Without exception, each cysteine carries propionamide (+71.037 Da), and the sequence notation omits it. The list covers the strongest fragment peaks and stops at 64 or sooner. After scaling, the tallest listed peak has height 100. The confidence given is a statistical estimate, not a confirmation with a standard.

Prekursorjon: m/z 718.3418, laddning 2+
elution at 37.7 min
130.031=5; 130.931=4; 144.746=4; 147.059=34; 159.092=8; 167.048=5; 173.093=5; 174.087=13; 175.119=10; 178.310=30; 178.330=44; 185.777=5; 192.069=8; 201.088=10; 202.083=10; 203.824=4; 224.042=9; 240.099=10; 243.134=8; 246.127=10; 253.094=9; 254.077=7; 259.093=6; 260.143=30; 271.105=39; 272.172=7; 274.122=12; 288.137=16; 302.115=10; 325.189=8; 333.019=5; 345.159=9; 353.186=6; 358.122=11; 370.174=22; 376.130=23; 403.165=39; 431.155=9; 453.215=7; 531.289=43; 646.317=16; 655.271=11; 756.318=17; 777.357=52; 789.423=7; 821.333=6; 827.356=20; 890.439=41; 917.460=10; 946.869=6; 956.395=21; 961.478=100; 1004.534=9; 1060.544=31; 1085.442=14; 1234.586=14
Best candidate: NSCVAIMDGTTPR (high, 99%)
PTMs: only the fixed ones
Molecular formula: C57H98N18O21S2
Error: +6.6 ppm
Bond coverage: 9 of 12
Specificity: one end was not made by the enzyme
Order not shown by the fragments: N1-S2, G9-T11
Fragment assignments:
mz,ion
174.087,a2
175.119,y1
202.083,b2
272.172,y2
345.159,internal CVA
358.122,b3-H2O
376.130,b3
531.289,y5
646.317,y6
777.357,y7
890.439,y8
961.478,y9
1060.544,y10
1234.586,y11

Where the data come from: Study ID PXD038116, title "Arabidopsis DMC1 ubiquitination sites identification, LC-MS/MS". Sample details: organism: Arabidopsis thaliana; material: recombinant DMC1 protein purified from Escherichia coli; treatment: in vitro ubiquitination assay. The digestion used trypsin. The data come from Orbitrap Fusion Lumos.